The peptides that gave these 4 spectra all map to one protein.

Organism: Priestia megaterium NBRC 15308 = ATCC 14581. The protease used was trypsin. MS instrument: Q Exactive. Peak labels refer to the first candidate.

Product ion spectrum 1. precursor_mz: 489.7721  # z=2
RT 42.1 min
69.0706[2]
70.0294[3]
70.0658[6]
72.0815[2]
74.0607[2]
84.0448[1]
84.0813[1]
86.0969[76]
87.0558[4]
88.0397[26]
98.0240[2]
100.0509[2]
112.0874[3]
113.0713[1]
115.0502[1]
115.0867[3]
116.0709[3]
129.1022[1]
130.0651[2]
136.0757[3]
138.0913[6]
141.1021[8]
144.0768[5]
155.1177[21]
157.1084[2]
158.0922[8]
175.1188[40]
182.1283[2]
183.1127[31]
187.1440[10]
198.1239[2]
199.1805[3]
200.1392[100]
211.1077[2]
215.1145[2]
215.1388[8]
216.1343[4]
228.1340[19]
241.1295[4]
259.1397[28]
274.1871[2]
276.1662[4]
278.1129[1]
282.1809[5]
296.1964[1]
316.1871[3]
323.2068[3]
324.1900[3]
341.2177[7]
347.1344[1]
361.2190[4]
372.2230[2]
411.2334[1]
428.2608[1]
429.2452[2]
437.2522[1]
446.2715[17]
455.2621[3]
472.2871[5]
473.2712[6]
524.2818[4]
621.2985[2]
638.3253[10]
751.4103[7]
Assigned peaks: 175.1188 = y1, 274.1871 = y2, 361.2190 = y3, 524.2818 = y4, 638.3253 = y5, 751.4103 = y6, 228.1340 = b2, 341.2177 = b3, 455.2621 = b4, 157.1084 = y1-H2O, 158.0922 = y1-NH3, 621.2985 = y5-NH3, 211.1077 = b2-NH3, 323.2068 = b3-H2O, 324.1900 = b3-NH3, 437.2522 = b4-H2O, 87.0558 = a1, 200.1392 = a2, 278.1129 = int NY, 72.0815 = imm. V, 86.0969 = imm. L/I, 112.0874 = imm. R-NH3, 136.0757 = imm. Y
Peptide candidates:
1) NLINYSVR	high

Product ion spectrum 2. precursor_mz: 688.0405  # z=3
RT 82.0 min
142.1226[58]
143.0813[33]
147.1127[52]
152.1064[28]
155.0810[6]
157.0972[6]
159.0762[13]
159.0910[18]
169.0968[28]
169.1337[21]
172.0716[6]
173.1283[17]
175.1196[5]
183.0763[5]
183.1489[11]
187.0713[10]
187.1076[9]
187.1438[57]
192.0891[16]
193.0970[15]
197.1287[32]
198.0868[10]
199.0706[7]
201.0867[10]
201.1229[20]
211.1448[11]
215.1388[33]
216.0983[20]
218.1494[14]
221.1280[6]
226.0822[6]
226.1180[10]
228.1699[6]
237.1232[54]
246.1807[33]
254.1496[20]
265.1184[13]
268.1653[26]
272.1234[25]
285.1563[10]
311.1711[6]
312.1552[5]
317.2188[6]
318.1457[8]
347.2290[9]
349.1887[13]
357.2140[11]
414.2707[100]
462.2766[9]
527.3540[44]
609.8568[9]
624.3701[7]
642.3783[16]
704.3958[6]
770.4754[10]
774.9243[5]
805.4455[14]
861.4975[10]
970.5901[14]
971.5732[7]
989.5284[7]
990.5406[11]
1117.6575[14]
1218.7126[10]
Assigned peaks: 147.1127 = y1, 246.1807 = y2, 317.2188 = y3, 414.2707 = y4, 527.3540 = y5, 642.3783 = y6, 770.4754 = y7, 970.5901 = y9, 1117.6575 = y10, 1218.7126 = y11, 609.8568 = y11++, 215.1388 = b2, 228.1699 = y2-H2O, 624.3701 = y6-H2O, 197.1287 = b2-H2O, 254.1496 = b3-H2O, 187.1438 = a2, 159.0762 = int TG, 169.0968 = int PA, 173.1283 = int SI-CO, 183.1489 = int IP-CO, 187.0713 = int GE, 198.0868 = int NT-H2O, 201.1229 = int SI, 211.1448 = int IP, 216.0983 = int NT, 268.1653 = int PAV, 357.2140 = int IKD
Peptide candidates:
1) LTGENTDLTFSIKDIPAVK	high
Further peaks fit a co-eluting peptide: AAEIEADVILMAK, charge 2, m/z 687.37; its peaks: 143.0813 = b2, 218.1494 = y2, 272.1234 = b3, 349.1887 = y3, 462.2766 = y4, 989.5284 = y9

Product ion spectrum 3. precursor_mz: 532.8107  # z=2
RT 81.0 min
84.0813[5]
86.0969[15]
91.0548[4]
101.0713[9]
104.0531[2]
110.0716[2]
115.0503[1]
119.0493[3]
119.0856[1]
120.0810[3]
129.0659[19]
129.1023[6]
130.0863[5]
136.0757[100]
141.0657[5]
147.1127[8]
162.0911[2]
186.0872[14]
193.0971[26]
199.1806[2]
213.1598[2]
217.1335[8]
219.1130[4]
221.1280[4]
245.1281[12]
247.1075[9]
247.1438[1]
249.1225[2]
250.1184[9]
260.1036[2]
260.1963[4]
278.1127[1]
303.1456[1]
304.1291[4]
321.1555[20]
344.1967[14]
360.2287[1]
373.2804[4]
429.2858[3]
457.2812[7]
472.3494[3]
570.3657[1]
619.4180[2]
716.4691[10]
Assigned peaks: 147.1127 = y1, 260.1963 = y2, 373.2804 = y3, 472.3494 = y4, 619.4180 = y5, 716.4691 = y6, 129.0659 = b2, 186.0872 = b3, 129.1023 = y1-H2O, 130.0863 = y1-NH3, 101.0713 = a2, 115.0503 = int GG, 213.1598 = int VL, 217.1335 = int PF-CO, 245.1281 = int PF, 247.1438 = int FV, 278.1127 = int GGY, 344.1967 = int PFV, 360.2287 = int FVL, 457.2812 = int PFVL, 570.3657 = int PFVLL, 84.0813 = imm. K-NH3, 86.0969 = imm. L/I, 120.0810 = imm. F, 136.0757 = imm. Y
Peptide candidates:
1) AGGYPFVLLK	high

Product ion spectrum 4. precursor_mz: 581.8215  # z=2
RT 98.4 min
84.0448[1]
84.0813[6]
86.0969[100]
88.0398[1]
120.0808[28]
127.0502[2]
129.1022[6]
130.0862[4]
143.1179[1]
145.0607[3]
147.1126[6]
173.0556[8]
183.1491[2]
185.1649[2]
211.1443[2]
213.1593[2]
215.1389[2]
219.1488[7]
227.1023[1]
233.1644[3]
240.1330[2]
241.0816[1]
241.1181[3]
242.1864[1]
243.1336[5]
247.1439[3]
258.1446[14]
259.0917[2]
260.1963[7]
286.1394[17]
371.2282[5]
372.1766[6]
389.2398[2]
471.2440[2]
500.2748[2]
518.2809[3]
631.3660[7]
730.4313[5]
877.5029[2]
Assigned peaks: 147.1126 = y1, 260.1963 = y2, 389.2398 = y3, 518.2809 = y4, 631.3660 = y5, 730.4313 = y6, 877.5029 = y7, 173.0556 = b2, 286.1394 = b3, 129.1022 = y1-H2O, 130.0862 = y1-NH3, 242.1864 = y2-H2O, 371.2282 = y3-H2O, 500.2748 = y4-H2O, 88.0398 = a1, 145.0607 = a2, 258.1446 = a3, 185.1649 = int VI-CO, 213.1593 = int VI, 215.1389 = int IE-CO, 219.1488 = int FV-CO, 241.0816 = int EE-H2O, 243.1336 = int IE, 247.1439 = int FV, 259.0917 = int EE, 372.1766 = int IEE, 471.2440 = int VIEE, 84.0448 = imm. E-H2O, 84.0813 = imm. K-NH3, 86.0969 = imm. L/I, 120.0808 = imm. F
Peptide candidates:
1) DGLFVIEELK	high

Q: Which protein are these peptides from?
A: Thermophilic metalloprotease family protein (BG04_1813, A0A0B6AJW6).

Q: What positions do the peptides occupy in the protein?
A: NLINYSVR (12-19), AGGYPFVLLK (48-57), LTGENTDLTFSIKDIPAVK (188-206), DGLFVIEELK (354-363).

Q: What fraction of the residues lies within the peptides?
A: 47 of 371 residues (13%).